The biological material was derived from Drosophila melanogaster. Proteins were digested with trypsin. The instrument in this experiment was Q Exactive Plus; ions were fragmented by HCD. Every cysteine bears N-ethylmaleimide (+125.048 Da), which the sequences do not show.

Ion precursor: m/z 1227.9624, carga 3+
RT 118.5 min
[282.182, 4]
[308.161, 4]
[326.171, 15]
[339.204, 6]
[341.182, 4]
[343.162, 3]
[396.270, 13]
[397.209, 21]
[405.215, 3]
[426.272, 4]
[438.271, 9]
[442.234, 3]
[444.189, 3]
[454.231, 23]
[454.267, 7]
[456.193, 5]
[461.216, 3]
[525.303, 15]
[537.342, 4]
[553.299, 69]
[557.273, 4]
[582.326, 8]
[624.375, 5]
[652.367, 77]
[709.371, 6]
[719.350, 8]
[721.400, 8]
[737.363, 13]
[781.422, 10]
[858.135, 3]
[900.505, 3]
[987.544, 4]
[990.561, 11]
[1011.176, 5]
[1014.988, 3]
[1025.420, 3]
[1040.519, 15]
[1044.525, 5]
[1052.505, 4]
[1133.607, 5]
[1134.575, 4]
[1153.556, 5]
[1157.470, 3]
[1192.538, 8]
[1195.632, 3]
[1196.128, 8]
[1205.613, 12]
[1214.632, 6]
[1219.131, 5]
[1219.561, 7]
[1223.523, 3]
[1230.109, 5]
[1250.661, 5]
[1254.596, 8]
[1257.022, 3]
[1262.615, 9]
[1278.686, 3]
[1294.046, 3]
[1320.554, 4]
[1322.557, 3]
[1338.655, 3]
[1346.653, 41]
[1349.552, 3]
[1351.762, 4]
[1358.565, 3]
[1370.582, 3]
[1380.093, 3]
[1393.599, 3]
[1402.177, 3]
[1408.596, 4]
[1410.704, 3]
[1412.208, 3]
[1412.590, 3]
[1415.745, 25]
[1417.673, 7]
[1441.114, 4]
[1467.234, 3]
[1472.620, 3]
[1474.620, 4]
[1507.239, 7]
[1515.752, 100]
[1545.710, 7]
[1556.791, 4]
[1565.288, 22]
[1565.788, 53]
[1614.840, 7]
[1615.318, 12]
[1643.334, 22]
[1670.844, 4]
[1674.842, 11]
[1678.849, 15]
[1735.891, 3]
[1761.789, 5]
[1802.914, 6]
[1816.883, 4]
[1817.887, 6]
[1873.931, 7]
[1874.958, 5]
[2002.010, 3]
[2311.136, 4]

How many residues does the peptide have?
34 amino acid residues.

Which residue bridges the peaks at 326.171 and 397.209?
Here the gap is 71.038, a match for alanine (A) with its residue mass of 71.037.

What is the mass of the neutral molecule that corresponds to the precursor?
By the relation M = (m/z − 1.00728) × 3, M is 3680.865 Da.

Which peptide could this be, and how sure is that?
DPIAGVVPLQPAPNRQPDATVQYTTSEDQAALYR
Posterior probability: 99%

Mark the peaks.
y6 (721.400) | y9 (1052.505) | y10 (1153.556) | y11 (1254.596) | y12 (1417.673) | y13 (1545.710) | y16 (1816.883) | y18++ (1014.988) | y22++ (1262.615) | y24++ (1346.653) | y25++ (1410.704) | y26++ (1467.234) | y27++ (1515.752) | y28++ (1565.288) | y29++ (1614.840) | y30++ (1643.334) | y31++ (1678.849) | b3 (326.171) | b4 (397.209) | b5 (454.231) | b6 (553.299) | b7 (652.367) | b10 (990.561) | b23++ (1214.632) | y25-NH3++ (1402.177) | y27-NH3++ (1507.239) | y28-NH3++ (1556.791) | b3-H2O (308.161) | a6 (525.303) | a7 (624.375) | PIA internal (282.182) | PLQ internal (339.204) | VPLQ internal (438.271) | PIAGVV internal (537.342) | y28++ isotope (1565.788) | y16 isotope (1817.887)

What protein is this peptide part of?
Peroxisomal multifunctional enzyme type 2 (Mfe2, Q9VXJ0), residues 459 to 492.

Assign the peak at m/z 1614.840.
At m/z 1614.840 the ion is y29++, which denotes the last 29 residues (VVPLQPAPNRQPDATVQYTTSEDQAALYR), charge 2+.

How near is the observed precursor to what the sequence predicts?
The calculated m/z is 1227.9551, so the error is +5.9 ppm.